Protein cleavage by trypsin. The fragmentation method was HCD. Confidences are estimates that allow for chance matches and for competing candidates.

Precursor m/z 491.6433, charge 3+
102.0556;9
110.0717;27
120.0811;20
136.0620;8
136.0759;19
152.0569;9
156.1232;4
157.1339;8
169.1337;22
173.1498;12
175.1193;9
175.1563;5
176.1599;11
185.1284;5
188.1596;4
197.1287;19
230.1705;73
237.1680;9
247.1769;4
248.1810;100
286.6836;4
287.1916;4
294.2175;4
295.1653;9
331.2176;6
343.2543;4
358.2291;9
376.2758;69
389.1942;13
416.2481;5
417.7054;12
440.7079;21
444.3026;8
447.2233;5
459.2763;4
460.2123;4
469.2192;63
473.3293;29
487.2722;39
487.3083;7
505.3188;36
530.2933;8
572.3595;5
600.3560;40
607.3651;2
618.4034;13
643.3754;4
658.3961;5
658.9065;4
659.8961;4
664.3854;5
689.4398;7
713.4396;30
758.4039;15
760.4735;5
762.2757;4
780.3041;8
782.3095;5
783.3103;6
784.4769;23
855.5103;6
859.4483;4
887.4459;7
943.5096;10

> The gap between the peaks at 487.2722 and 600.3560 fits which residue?
That is a gap of 113.0838, so it matches leucine or isoleucine (L/I) (residue mass 113.0841).

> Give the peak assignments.
102.0556: Imm-E, 230.1705: tag ion, 358.2291: b(1), 376.2758: y(1), 459.2763: a(2), 487.2722: b(2), 487.3083: y(2)-H2O, 505.3188: y(2), 572.3595: a(3), 600.3560: b(3), 618.4034: y(3), 689.4398: y(4), 713.4396: b(4), 760.4735: y(5), 784.4769: b(5), 855.5103: b(6)

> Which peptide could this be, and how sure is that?
[+229.1629]-QEILAALEK[+229.1629]
Estimated confidence: high, 99%

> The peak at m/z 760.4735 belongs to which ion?
Peak at m/z 760.4735, assigned y(5): the last 5 residues (AALEK), charge 1+.